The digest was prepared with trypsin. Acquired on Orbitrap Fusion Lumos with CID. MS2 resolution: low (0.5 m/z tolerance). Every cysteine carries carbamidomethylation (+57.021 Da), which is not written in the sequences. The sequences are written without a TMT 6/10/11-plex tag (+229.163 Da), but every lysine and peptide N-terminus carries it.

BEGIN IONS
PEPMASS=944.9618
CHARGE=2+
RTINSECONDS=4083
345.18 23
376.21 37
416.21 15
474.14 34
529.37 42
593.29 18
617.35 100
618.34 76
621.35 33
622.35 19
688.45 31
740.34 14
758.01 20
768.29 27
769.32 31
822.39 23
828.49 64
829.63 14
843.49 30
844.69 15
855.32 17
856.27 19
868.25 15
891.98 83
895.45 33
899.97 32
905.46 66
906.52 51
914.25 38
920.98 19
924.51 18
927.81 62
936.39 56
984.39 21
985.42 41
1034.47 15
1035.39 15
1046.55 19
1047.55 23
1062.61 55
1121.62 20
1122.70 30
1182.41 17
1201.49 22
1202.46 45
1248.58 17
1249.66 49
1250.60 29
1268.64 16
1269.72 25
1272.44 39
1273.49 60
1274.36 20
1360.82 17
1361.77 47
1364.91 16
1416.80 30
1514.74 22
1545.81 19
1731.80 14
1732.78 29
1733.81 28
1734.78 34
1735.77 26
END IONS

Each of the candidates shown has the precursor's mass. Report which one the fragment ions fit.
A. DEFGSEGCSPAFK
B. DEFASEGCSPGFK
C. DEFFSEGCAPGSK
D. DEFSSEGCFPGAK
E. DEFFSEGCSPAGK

It's C: DEFFSEGCAPGSK.

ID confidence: firm, 99%
What each peak is: 617.35 [y4], 905.46 [y7], 1272.44 [b9], 376.21 [y1], 474.14 [b2], 621.35 [b3], 688.45 [y5], 768.29 [b4], 345.18 [b1], 1201.49 [b8], 984.39 [b6], 1121.62 [y9], 593.29 [a3], 855.32 [b5], 1268.64 [y10], 1034.47 [y8], 740.34 [a4]